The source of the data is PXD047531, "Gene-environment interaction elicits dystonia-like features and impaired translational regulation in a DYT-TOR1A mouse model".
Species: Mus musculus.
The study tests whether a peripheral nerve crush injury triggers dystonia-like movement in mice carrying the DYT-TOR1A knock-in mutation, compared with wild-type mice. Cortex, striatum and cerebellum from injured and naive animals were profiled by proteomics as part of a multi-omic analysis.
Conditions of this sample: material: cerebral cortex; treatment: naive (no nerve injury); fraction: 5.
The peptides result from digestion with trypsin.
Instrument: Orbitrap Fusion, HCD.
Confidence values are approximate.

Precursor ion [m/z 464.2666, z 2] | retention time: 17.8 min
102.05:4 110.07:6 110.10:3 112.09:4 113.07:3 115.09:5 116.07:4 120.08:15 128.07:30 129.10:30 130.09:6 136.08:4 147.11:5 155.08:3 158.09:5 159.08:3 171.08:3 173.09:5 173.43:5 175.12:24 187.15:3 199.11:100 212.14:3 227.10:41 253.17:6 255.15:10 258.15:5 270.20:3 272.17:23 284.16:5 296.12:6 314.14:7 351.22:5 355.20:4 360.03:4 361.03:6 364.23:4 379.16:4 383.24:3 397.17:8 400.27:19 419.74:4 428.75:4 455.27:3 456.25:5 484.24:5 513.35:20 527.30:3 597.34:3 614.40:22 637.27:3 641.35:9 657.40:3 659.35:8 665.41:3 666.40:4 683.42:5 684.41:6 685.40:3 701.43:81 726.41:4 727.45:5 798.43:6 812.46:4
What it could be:
1. [Delta:H(2)C(2)]-AESTIKPR [80%]
2. other [20%]
Fragment annotation:
y1 +R	175.12
y2 +P	272.17
y3 +K	400.27
y4 +I	513.35
y5 +T	614.40
y6 +S	701.43
y6++	351.22
b2 +[Delta:H(2)C(2)]-AE	227.10
b3 +S	314.14
y1-NH3	158.09
y2-NH3	255.15
y3-NH3	383.24
y6-H2O	683.42
y6-NH3	684.41
y7-H2O	812.46
b3-H2O	296.12
b4-H2O	397.17
a2	199.11
Imm-E	102.05
Imm-R-NH3	112.09